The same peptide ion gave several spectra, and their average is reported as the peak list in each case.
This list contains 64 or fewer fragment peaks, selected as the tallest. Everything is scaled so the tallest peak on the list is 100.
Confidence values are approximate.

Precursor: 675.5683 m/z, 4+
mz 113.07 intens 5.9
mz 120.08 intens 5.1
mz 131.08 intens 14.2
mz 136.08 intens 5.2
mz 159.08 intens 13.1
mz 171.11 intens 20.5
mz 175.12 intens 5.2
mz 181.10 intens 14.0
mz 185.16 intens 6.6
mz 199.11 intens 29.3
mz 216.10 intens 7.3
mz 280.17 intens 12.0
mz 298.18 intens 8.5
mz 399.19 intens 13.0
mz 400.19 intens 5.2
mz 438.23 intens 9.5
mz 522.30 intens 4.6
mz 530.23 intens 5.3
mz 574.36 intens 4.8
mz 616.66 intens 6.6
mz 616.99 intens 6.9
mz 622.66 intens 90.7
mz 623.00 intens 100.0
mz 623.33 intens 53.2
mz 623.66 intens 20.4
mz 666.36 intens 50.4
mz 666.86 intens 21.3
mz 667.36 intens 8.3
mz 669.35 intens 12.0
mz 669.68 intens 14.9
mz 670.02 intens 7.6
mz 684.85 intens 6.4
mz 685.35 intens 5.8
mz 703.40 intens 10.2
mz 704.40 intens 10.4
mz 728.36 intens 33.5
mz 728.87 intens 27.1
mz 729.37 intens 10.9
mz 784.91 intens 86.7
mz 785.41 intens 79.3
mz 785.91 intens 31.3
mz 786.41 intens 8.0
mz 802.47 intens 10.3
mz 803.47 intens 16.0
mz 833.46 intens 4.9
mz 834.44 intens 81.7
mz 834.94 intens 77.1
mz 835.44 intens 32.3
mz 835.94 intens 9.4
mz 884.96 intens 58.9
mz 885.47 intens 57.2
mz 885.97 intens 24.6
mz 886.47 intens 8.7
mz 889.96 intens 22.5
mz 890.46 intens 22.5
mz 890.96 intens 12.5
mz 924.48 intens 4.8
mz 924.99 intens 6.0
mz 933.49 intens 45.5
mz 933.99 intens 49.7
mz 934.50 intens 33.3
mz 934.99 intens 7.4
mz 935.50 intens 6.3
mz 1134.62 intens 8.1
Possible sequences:
* IVEENGEKFM(+15.99)LFYGMSSESAMKR: 35%
* IVEENGEKFMLFYGM(+15.99)SSESAMKR: 10%
Annotated peaks, assuming the first:
m/z 175.12: y1
m/z 574.36: y5-H2O
m/z 703.40: y6-H2O
m/z 704.40: y6-NH3
m/z 185.16: a2
m/z 120.08: imm(F)
m/z 136.08: imm(Y)

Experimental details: The biological material was derived from Escherichia coli. Note that fragmentation was by HCD. MS2 resolution: low (0.5 m/z tolerance).